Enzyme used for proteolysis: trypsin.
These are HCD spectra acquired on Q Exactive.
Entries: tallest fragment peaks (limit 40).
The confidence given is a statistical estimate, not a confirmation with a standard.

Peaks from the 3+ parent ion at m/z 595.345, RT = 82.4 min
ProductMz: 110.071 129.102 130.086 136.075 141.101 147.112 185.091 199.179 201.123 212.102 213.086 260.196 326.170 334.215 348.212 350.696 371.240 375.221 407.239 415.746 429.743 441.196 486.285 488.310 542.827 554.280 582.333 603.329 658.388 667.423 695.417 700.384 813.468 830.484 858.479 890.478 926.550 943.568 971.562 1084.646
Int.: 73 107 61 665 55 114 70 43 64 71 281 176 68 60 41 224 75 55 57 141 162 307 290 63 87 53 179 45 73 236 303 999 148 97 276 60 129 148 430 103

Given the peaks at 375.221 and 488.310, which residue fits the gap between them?
gap=113.089; residue=leucine or isoleucine (L/I); residue mass=113.084

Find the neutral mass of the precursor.
Neutral mass = 3 × (m/z − 1.00728) = 1783.013 Da.

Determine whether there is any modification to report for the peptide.
No.

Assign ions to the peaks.
ion	m/z
y(1)-H2O	129.102
y(1)-NH3	130.086
imm. Y	136.075
y(1)	147.112
int PD-CO	185.091
int PN	212.102
int PD	213.086
y(2)	260.196
int IPD	326.170
b(6)++	348.212
y(6)++	350.696
b(3)	371.240
y(3)	375.221
y(7)++	407.239
b(7)++	429.743
int PDID	441.196
b(8)++	486.285
y(4)	488.310
b(9)++	542.827
int PDIDL	554.280
b(5)	582.333
y(5)	603.329
a(6)	667.423
b(6)	695.417
y(6)	700.384
y(7)	813.468
a(7)	830.484
b(7)	858.479
y(8)	926.550
a(8)	943.568
b(8)	971.562
b(9)	1084.646

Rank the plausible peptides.
LTRPNIYLIPDIDLK
Confidence: very strong

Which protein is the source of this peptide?
SWI/SNF complex subunit SMARCC1 (SMARCC1, Q92922), residues 165 to 179.